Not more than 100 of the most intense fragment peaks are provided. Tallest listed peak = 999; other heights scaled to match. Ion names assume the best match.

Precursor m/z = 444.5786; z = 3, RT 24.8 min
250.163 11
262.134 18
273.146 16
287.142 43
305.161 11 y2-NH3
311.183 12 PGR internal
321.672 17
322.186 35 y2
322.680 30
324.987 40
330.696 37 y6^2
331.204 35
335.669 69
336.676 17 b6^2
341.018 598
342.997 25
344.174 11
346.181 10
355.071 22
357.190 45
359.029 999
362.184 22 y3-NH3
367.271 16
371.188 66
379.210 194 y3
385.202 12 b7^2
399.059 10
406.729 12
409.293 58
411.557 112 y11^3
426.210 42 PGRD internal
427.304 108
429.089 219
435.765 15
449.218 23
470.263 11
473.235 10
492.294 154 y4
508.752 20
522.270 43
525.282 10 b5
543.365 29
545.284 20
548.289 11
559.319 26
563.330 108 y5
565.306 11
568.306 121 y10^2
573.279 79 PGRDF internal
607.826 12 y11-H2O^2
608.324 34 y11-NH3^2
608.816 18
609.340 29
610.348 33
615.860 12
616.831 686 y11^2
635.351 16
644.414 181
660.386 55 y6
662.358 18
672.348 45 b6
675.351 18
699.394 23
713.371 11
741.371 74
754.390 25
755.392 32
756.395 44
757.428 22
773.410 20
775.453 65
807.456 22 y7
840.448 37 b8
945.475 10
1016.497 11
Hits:
1) VPGRDFPAIGFR 99%
PTMs: none; Chemical formula: C62H94N18O15; Calculated monoisotopic mass: 1330.7146 Da; Mass error: -0.5 ppm; Intensity explained: 36%; Bond coverage: 8 of 11; Protein match: Non-ribosomal peptide synthase (MXAN_4598, Q1D3K7); Residues: 340-351; Protein's organism: Myxococcus xanthus; Precursor neutral mass: 1330.714 Da

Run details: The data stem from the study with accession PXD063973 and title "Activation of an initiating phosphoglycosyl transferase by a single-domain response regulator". The biological material was derived from Myxococcus xanthus DK 1622. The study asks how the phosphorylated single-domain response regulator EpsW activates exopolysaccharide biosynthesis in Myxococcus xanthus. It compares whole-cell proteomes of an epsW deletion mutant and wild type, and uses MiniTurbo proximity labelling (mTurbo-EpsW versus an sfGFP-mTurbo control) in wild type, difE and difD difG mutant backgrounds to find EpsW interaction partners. The sample: strain: DK1622 background; material: cells. Proteins were subjected to digestion with trypsin. Mass spectrometer Orbitrap Exploris 480, fragmentation HCD.